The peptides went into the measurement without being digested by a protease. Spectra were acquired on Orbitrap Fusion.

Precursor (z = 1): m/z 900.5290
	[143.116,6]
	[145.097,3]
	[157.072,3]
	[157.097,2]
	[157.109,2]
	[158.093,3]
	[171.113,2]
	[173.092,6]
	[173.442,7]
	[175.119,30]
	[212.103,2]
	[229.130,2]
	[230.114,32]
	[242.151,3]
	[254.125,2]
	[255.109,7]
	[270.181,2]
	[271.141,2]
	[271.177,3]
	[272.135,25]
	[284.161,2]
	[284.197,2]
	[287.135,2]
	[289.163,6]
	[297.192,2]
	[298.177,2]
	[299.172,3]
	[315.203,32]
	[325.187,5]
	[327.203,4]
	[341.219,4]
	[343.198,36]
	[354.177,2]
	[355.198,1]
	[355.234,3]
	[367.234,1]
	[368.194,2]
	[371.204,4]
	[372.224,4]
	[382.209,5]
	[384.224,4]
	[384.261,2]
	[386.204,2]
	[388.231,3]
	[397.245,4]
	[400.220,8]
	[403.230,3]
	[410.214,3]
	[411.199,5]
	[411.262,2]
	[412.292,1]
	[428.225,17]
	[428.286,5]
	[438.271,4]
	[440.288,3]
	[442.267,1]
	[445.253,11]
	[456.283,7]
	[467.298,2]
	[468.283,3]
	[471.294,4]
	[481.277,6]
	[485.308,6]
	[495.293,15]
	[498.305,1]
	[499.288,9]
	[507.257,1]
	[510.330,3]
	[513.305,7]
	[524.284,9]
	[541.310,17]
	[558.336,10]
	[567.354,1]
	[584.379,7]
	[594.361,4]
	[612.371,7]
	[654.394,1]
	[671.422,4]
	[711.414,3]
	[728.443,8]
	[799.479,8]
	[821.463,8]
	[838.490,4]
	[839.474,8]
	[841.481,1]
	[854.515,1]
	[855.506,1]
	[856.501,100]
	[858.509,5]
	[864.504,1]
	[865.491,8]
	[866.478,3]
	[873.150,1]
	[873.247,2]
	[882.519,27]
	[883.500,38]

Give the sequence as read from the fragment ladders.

The precursor appears at m/z 900.5290 with charge 1+; its neutral mass is 899.522 Da.

From a start of water plus a proton (19.018), the y ions read from the C-terminal end:
y1 175.119: +156.101 = R
y2 289.163: +114.044 = N
y3 388.231: +99.068 = V
y4 445.253: +57.022 = G
y5 558.336: +113.083 = L/I
y6 671.422: +113.086 = L/I
y7 728.443: +57.021 = G
y8 799.479: +71.036 = A
MH+ minus the last y ion: 101.05 = T

Here is the b series, read from the N-terminus and starting from a proton (1.007):
b2 173.092: +172.085 = tentatively A + T, order unknown
b3 230.114: +57.022 = G
b4 343.198: +113.084 = L/I
b5 456.283: +113.085 = L/I
b6 513.305: +57.022 = G
b7 612.371: +99.066 = V
End of the b ladder to MH+ - H2O: 270.15 = tentatively N + R, order unknown

We match the spectrum to TAGIIGVNR, calculated mass 899.519 Da. Caveat: nothing in these steps tells L from I.

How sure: 99%
Peak labels: y1 +R at 175.119 | y2 +N at 289.163 | y3 +V at 388.231 | y4 +G at 445.253 | y5 +I at 558.336 | y6 +I at 671.422 | y7 +G at 728.443 | y8 +A at 799.479 | b2 +TA at 173.092 | b3 +G at 230.114 | b4 +I at 343.198 | b5 +I at 456.283 | b6 +G at 513.305 | b7 +V at 612.371 | y1-H2O at 157.109 | y4-NH3 at 428.225 | y5-NH3 at 541.310 | y6-NH3 at 654.394 | y7-NH3 at 711.414 | b4-H2O at 325.187 | b5-H2O at 438.271 | b6-H2O at 495.293 | b7-H2O at 594.361 | a2 at 145.097 | a4 at 315.203 | a5 at 428.286 | a6 at 485.308 | a7 at 584.379 | precursor-H2O at 882.519 | precursor-NH3 at 883.500 | internal GI-CO at 143.116 | internal GV at 157.097 | internal GI at 171.113 | internal AGI at 242.151 | internal IGV at 270.181 | internal GVN at 271.141 | internal GII at 284.197 | internal GIIG at 341.219 | internal AGII at 355.234 | internal IGVN at 384.224